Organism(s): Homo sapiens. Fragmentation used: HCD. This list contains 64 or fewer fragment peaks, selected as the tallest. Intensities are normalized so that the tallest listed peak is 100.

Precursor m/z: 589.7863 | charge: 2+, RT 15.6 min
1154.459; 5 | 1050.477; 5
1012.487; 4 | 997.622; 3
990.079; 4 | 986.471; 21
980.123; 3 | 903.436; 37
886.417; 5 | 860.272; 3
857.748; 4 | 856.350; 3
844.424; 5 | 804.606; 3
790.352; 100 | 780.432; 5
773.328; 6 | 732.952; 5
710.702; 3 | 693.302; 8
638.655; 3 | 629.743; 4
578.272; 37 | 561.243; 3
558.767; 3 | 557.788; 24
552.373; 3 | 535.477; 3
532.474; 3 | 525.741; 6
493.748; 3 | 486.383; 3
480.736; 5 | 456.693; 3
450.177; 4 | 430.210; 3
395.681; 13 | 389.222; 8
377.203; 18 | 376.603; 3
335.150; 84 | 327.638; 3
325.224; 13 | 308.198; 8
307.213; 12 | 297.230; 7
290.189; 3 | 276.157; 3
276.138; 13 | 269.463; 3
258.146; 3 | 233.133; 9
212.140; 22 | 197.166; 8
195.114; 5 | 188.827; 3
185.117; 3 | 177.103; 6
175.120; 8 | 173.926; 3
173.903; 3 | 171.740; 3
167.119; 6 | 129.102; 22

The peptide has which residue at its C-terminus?
R, arginine.

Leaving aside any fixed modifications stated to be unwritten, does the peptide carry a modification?
Yes, record oxidation on M2 and carbamidomethylation on C8.

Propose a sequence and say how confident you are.
1) KM[Oxidation]LPDKDC[Carbamidomethyl]R | 99%

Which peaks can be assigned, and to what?
175.12  y1
212.14  b2-CH4SO
276.14  b2
325.22  b3-CH4SO
335.15  y2
389.22  b3
395.68  y6++
450.18  y3
525.74  y8++
557.79  precursor-CH4SO++
561.24  y4-NH3
578.27  y4
693.30  y5
773.33  y6-NH3
780.43  b7-CH4SO
790.35  y6
844.42  b7
886.42  y7-NH3
903.44  y7
986.47  y8-CH4SO
1050.48  y8

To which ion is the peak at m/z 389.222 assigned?
What appears at m/z 389.222 is b3, namely the first 3 residues (KML), charge 1+.

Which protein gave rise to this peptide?
Cofilin-1 (CFL1, P23528), residues 73 to 81.

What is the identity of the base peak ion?
m/z 790.352 is due to y6, that is, the last 6 residues (PDKDCR), charge 1+.

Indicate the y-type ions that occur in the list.
y1, y2, y3, y4, y5, y6, y7 and y8.